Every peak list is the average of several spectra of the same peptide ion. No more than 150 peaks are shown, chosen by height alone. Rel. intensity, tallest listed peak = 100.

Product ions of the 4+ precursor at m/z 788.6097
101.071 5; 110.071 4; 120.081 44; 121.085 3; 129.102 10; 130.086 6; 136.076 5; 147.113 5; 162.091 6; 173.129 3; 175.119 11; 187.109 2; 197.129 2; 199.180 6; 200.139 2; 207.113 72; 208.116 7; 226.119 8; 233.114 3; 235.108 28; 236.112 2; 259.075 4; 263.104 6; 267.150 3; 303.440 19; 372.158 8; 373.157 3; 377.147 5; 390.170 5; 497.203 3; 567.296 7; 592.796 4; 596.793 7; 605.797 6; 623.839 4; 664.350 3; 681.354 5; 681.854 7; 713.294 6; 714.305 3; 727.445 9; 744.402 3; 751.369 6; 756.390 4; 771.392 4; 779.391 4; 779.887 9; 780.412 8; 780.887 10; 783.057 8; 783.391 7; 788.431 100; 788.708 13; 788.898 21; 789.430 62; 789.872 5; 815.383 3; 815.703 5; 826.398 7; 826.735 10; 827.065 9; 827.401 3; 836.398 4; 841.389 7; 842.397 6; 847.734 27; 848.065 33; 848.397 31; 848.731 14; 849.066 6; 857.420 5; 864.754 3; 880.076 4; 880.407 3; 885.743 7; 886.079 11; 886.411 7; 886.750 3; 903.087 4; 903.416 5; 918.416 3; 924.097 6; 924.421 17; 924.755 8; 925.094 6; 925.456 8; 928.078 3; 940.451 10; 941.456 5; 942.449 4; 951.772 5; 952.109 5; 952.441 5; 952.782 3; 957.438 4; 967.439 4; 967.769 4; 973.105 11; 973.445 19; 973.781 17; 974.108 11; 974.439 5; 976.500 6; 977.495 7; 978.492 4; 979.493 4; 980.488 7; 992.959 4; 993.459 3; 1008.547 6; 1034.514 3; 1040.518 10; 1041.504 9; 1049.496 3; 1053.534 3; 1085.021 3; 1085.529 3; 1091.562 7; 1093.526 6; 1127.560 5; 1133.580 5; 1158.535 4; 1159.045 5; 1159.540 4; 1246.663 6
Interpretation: SFFDNPQM[Oxidation]ALAKDNEQDMIVKEMYDR 0.99
PTMs: oxidation on M8
Formula: C135H207N35O46S3
Calculated mass: 3150.4097 Da
Backbone bonds with an ion: 16 of 25
Residues the ladder does not order: S1-F2, K12-D17, E22-D25
Assigned peaks: a2 (207.113), immonium F (120.081), y21^3 M+1 (848.065), y21^3 M+2 (848.397), b2 (235.108), y21^3 (847.734), y24^3 M+1 (973.445), y23^3 M+1 (924.421), y24^3 M+2 (973.781), y21^3 M+3 (848.731), y22^3 M+1 (886.079), y1 (175.119), y24^3 M+3 (974.108), y24^3 (973.105), y7 (940.451), y23^3 M+2 (924.755), int. NEQ (372.158), int. PQ (226.119), y22^3 (885.743), a2 M+1 (208.116), y6 (841.389), y22^3 M+2 (886.411), y23^3 M+3 (925.094), y23^3 (924.097), y6 M+1 (842.397), y5 (713.294), int. FD (263.104), int. FDN (377.147), immonium Y (136.076), immonium Q (101.071), y7 M+1 (941.456), y19^2 M+1 (1159.045), y9^2 (592.796), y19^2 (1158.535), y16^2 (992.959), y15^2 (957.438), y19^2 M+2 (1159.540), y7 M+2 (942.449), y16^2 M+1 (993.459), y18^2 (1085.021), y5 M+1 (714.305), y20^3 (815.383), y17^2 (1049.496), y18^2 M+1 (1085.529), int. PQM[Oxidation] (373.157), b4 (497.203), immonium F M+1 (121.085), y8 (1053.534), y22^3 M+3 (886.750), b2 M+1 (236.112), int. AK (200.139)

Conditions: Organism of origin: Escherichia coli. Method used for fragmentation: HCD.